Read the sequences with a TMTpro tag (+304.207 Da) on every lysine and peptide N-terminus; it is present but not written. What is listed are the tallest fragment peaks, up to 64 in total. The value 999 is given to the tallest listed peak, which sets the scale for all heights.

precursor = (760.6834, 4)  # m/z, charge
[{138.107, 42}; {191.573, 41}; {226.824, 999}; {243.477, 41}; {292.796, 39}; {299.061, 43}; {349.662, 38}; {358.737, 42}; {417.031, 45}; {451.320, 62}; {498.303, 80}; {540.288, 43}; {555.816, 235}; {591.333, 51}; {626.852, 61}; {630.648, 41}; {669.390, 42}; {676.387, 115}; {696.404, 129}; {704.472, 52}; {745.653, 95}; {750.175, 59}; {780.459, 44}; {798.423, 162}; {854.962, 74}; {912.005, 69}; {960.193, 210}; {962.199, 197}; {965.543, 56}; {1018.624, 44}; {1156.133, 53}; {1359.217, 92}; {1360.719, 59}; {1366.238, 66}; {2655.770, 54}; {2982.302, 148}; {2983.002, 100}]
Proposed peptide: KEEDAAVEDLLAEVSQPKR 0.99
Modifications: only the fixed ones; Calculated monoisotopic mass: 3038.7070 Da; Intensity explained: 26%; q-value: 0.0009; Observed mass: 3038.704 Da; Residues whose order the peaks leave open: K1-E3, L11-E13, V14-Q16, P17-R19
Ion assignments:
y3	704.472
y6	1018.624
y11++	780.459
y15++	965.543
b3++	498.303
b4++	555.816
b5++	591.333
b6++	626.852
b7++	676.387
b9++	798.423
b10++	854.962

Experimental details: The digesting enzyme was trypsin. The instrument in this experiment was Orbitrap Fusion Lumos.